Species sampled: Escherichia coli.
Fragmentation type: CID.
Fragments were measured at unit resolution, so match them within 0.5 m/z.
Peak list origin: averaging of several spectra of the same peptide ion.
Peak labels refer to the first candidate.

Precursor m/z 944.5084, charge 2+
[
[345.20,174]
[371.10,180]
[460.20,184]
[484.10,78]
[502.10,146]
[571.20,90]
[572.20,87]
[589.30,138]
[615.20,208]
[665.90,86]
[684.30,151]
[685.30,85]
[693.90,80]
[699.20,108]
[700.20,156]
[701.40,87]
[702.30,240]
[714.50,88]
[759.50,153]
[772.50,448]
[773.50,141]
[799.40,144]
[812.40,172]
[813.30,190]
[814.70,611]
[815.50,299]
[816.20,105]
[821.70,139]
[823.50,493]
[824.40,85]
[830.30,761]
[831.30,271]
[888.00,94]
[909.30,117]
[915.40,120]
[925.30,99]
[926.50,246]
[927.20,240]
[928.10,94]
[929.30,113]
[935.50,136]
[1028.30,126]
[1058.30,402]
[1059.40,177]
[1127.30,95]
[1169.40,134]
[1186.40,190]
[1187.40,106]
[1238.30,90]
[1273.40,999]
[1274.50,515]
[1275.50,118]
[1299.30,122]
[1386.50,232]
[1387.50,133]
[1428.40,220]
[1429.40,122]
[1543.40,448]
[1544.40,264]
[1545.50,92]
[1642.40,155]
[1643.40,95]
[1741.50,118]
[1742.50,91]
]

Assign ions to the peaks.
345.20	y(3)
460.20	y(4)
589.30	y(5)
1273.40	y(11)
1386.50	y(12)
693.90	y(12) 2+
759.50	y(13) 2+
823.50	y(14) 2+
888.00	y(15) 2+
371.10	b(3)
502.10	b(4)
615.20	b(5)
1428.40	b(12)
1543.40	b(13)
772.50	b(13) 2+
571.20	y(5)-H2O
484.10	b(4)-H2O
925.30	b(8)-H2O
684.30	b(6)-H2O or y(6)-H2O
702.30	y(6) or b(6)
812.40	b(7)-H2O or y(7)-H2O
813.30	b(7)-NH3 or y(7)-NH3
830.30	y(7) or b(7)
1058.30	y(9) or b(9)
1169.40	b(10)-NH3 or y(10)-NH3
1186.40	y(10) or b(10)
935.50	precursor-H2O 2+
1274.50	y(11) isotope
1387.50	y(12) isotope
1429.40	b(12) isotope
1544.40	b(13) isotope

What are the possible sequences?
LEQMISQIDKLEDVVK (near certain, 99%)